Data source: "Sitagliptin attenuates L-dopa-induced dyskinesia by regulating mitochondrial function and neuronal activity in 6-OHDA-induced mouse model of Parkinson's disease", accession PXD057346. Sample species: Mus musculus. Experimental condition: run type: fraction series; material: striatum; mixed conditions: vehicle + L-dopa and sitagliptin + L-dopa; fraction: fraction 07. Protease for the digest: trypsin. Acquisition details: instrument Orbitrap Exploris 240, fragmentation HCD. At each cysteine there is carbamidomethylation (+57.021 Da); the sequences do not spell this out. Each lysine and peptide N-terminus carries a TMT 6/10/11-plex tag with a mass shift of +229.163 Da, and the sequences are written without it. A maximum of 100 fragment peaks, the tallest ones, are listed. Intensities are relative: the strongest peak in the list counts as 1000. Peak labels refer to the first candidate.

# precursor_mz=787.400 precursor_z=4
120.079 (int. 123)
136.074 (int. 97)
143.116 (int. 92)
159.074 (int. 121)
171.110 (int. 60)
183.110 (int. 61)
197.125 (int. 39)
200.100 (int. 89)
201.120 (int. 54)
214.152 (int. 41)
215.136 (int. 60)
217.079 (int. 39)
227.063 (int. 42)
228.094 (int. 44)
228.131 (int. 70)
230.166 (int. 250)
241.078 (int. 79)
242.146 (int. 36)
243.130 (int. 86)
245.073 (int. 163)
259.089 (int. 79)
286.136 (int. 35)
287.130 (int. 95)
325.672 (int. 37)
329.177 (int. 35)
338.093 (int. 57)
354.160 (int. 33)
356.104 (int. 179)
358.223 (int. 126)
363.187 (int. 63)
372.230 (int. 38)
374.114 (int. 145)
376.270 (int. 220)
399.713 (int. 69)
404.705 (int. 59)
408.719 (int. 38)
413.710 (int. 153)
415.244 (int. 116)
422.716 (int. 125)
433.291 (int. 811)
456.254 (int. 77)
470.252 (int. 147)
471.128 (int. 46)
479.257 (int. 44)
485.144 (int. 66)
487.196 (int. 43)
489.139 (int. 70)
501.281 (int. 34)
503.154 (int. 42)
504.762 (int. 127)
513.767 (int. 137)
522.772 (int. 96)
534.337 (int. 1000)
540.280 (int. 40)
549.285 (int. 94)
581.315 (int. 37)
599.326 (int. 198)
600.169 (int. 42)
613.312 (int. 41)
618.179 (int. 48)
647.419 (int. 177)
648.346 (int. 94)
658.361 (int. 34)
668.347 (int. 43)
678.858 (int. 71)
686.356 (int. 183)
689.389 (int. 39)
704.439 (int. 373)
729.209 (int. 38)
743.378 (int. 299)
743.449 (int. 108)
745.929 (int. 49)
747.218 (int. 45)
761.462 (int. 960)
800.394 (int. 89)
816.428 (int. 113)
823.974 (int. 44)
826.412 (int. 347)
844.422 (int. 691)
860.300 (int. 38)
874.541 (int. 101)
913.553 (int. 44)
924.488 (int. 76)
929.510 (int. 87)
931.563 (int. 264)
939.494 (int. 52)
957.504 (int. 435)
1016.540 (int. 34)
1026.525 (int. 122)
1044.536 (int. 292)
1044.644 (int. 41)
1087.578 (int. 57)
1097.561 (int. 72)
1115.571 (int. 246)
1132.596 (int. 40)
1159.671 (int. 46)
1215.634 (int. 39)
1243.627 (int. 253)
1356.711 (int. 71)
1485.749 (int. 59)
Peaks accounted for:
  376.270 y1
  433.291 y2
  534.337 y3
  647.419 y4
  704.439 y5
  761.462 y6
  874.541 y7
  931.563 y8
  1044.644 y9
  1159.671 y10
  358.223 b1
  415.244 b2
  599.326 b4
  686.356 b5
  743.378 b6
  844.422 b7
  957.504 b8
  1044.536 b9
  1115.571 b10
  1243.627 b11
  1356.711 b12
  1485.749 b13
  743.449 y6-H2O
  372.230 y6-H2O++
  913.553 y8-H2O
  581.315 b4-H2O
  668.347 b5-H2O
  826.412 b7-H2O
  939.494 b8-H2O
  1026.525 b9-H2O
  1097.561 b10-H2O
  658.361 a5
  816.428 a7
  929.510 a8
  1016.540 a9
  1087.578 a10
  1215.634 a11
  143.116 int(LG-CO)
  159.074 int(GT)
  171.110 int(LG)
  183.110 int(LS-H2O)
  197.125 int(TL-H2O)
  200.100 int(AQ)
  201.120 int(LS)
  214.152 int(QL-CO)
  215.136 int(TL)
  217.079 int(ED-CO)
  227.063 int(ED-H2O)
  228.131 int(GIG)
  241.078 int(EE-H2O)
  242.146 int(QL)
  243.130 int(LE)
  245.073 int(ED)
  259.089 int(EE)
  286.136 int(DLG)
  287.130 int(SAQ)
  329.177 int(GGLT)
  356.104 int(EED-H2O)
  374.114 int(EED)
  487.196 int(LEED)
  489.139 int(DEED)
  503.154 int(EEDE)
  230.166 whole tag
Matches:
* QGPSSGTLSAQLEEDEEDLGIGGLTGK: confident
Explained intensity: 80% | Cleavages seen: 22 of 26 | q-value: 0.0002 | Species: Mus musculus | Stretches of unproven order: P3-S4, E14-E17